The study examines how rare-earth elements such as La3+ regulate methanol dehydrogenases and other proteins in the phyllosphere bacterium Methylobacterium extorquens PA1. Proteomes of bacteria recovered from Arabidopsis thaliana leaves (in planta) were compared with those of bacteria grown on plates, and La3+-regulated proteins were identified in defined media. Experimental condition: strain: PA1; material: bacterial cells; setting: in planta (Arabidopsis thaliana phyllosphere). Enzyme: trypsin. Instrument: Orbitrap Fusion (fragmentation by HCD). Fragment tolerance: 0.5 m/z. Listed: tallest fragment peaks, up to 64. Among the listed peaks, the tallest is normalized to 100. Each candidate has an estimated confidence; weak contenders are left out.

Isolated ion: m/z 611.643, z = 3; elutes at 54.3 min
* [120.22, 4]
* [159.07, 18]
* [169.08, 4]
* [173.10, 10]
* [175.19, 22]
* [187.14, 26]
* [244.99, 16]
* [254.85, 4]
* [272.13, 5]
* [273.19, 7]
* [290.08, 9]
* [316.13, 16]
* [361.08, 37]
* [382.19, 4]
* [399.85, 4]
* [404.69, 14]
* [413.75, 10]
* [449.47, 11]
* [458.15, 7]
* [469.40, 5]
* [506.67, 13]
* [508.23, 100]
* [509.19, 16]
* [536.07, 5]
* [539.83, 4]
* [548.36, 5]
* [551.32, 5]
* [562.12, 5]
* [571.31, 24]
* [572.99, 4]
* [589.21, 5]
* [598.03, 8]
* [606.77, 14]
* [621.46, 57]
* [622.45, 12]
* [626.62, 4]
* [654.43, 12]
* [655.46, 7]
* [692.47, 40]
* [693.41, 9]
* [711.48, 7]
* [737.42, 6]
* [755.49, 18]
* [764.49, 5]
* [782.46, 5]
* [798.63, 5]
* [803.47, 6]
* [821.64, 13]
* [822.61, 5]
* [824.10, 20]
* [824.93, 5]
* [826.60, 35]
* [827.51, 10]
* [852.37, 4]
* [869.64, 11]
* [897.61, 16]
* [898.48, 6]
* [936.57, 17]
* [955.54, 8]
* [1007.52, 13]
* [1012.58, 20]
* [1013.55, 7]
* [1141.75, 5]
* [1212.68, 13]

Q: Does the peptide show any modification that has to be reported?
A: No, nothing to report.

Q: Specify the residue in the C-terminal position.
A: Arginine, written R.

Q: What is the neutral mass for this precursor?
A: The m/z less the proton mass (1.00728), all multiplied by 3, is 1831.907 Da.

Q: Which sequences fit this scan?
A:
#1 SVDRPVTAADEALFADR (99%)

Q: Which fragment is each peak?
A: {"imm. F": 120.22, "b2-H2O": 169.08, "y1": 175.19, "b2": 187.14, "y4 2+": 254.85, "y2-H2O": 272.13, "y2-NH3": 273.19, "y2": 290.08, "y3": 361.08, "b8 2+": 413.75, "b9 2+": 449.47, "b10 2+": 506.67, "y4": 508.23, "y4 isotope": 509.19, "y10 2+": 539.83, "b11 2+": 571.31, "b12-H2O 2+": 598.03, "b12 2+": 606.77, "y5": 621.46, "y5 isotope": 622.45, "b6": 654.43, "y6": 692.47, "y6 isotope": 693.41, "b7": 755.49, "y7-H2O": 803.47, "y7 or b16-NH3 2+": 821.64, "y15 2+": 824.10, "b8": 826.60, "b8 isotope": 827.51, "b9": 897.61, "b9 isotope": 898.48, "y8": 936.57, "y9": 1007.52, "b10": 1012.58, "b10 isotope": 1013.55, "b11": 1141.75, "b12": 1212.68}

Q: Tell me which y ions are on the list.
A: y1, y2, y3, y4, y5, y6, y8, y9, y10 and y15.

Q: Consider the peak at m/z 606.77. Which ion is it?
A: m/z 606.77 is b12 2+: the first 12 residues (SVDRPVTAADEA), charge 2+.